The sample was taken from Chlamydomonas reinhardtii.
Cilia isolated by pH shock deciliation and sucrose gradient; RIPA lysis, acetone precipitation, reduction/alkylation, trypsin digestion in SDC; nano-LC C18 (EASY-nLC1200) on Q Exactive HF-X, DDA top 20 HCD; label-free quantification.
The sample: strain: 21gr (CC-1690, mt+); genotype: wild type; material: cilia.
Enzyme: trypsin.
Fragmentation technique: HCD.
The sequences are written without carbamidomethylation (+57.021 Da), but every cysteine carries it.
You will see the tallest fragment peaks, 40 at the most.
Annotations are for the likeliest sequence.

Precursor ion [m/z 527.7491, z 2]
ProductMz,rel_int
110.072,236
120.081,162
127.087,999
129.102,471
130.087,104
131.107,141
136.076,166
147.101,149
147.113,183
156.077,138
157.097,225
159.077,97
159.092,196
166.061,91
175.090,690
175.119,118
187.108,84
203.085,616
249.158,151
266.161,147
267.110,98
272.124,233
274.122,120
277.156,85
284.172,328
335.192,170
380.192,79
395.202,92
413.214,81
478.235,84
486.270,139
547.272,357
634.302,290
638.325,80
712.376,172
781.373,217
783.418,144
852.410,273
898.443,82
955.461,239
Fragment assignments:
m/z 175.090: a2
m/z 203.085: b2
m/z 129.102: y1-H2O
m/z 547.272: y5
m/z 634.302: y6
m/z 852.410: y8
m/z 781.373: y7
m/z 147.113: y1
m/z 335.192: y3
m/z 120.081: imm(F)
m/z 274.122: b3
m/z 130.087: y1-NH3
Peptide candidates: {"AMAFSPDSTK": "99%"}
PTMs: none
Molecular formula: C45H71N11O16S
Calculated monoisotopic mass: 1053.4801 Da
Precursor mass error: +3.4 ppm
Bond coverage: 6 of 9
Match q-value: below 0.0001
Protein match: Intraflagellar transport protein 172 (IFT172, Q5DM57)
Residues: 70-79
Protein's organism: Chlamydomonas reinhardtii
Measured neutral mass: 1053.484 Da
Residues the ladder does not order: A1-M2, P6-D7, S8-T9
Probably co-isolated: VGDAWLEHK (2+, m/z 527.77): b2 157.097, b3 272.124, y2 284.172, y3 413.214, y5 712.376, y6 783.418, y7 898.443, y8 955.461